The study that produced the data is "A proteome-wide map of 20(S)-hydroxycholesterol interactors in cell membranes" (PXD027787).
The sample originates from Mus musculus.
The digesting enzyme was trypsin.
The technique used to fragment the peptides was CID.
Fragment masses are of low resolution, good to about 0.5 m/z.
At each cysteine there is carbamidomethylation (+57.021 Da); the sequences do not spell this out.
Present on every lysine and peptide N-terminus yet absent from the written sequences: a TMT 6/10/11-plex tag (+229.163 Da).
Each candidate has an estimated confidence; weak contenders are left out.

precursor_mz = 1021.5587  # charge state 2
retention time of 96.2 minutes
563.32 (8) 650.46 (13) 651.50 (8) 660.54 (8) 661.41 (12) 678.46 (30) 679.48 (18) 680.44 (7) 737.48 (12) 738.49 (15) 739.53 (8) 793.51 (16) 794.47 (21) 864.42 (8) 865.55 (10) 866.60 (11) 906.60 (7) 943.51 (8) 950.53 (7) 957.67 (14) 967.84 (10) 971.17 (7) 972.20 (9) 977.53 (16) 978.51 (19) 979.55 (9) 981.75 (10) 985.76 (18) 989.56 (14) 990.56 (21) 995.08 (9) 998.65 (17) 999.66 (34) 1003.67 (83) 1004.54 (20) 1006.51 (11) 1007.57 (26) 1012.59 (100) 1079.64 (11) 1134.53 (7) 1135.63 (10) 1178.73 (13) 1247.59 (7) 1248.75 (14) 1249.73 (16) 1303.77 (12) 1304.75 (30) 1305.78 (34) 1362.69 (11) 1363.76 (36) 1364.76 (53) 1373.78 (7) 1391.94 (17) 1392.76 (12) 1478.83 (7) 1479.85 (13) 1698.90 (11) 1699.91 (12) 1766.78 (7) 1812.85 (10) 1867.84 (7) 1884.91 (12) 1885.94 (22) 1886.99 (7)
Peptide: IGYSSPLTLSDQ[Deamidated]SSK (confidence 30%) or IGYSSPLTLSDQSSK as its M+1 isotope (confidence 5%)
Either deamidation, or the instrument picked a heavier isotope.
Observed mass: 2041.103 Da
Interpreted peaks (best match):
mz,ion
563.32,b3
650.46,b4
661.41,y4-H2O
679.48,y4
680.44,y4 M+1
737.48,b5
794.47,y5
864.42,y6-NH3
977.53,y7-NH3
1012.59,prec-H2O 2+
1248.75,b10
1305.78,y10
1363.76,b11
1392.76,y11
1479.85,y12
1699.91,y14